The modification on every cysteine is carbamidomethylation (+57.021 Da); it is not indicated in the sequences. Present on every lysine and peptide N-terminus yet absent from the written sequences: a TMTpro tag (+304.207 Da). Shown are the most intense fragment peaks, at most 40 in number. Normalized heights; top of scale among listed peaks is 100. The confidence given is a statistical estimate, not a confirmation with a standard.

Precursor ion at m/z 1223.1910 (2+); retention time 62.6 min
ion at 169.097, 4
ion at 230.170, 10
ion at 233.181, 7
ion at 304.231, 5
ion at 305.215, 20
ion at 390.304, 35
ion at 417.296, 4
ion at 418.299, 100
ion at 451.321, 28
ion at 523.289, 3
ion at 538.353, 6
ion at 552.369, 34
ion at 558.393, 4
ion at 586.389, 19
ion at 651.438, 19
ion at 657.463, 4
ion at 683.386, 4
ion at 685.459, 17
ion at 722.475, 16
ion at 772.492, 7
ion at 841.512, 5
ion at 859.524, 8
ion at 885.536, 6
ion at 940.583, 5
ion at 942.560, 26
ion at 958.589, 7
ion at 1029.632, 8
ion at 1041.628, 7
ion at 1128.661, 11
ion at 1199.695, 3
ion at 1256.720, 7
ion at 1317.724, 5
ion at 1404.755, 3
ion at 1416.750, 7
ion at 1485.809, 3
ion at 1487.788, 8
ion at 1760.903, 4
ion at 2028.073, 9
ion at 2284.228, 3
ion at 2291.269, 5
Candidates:
  LPAVSSVACGASVGYAVTK (99%)
Elemental formula: C96[13C]14H183N23[15N]4O32S | Backbone bonds with an ion: 17 of 18 | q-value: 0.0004 | Organism: Homo sapiens | Precursor neutral mass: 2444.367 Da
Ions assigned: 169.10 (internal-PA); 305.22 (intact tag); 390.30 (a1); 418.30 (b1); 451.32 (y1); 552.37 (y2); 558.39 (a3); 586.39 (b3); 651.44 (y3); 657.46 (a4); 685.46 (b4); 722.48 (y4); 772.49 (b5); 841.51 (b6-18); 859.52 (b6); 885.54 (y5); 940.58 (b7-18); 942.56 (y6); 958.59 (b7); 1029.63 (b8); 1041.63 (y7); 1128.66 (y8); 1199.70 (y9); 1256.72 (y10); 1317.72 (b11); 1404.76 (b12); 1416.75 (y11); 1485.81 (b13-18); 1487.79 (y12); 2028.07 (y18)

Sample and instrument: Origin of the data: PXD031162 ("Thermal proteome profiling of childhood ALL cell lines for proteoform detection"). Sample from Homo sapiens. Recorded for this sample: material: cells; health: childhood B cell precursor acute lymphoblastic leukemia; extract: soluble protein after heat treatment; fraction: 55. Proteolysis was carried out with trypsin. How were the spectra acquired? On Q Exactive HF, using HCD.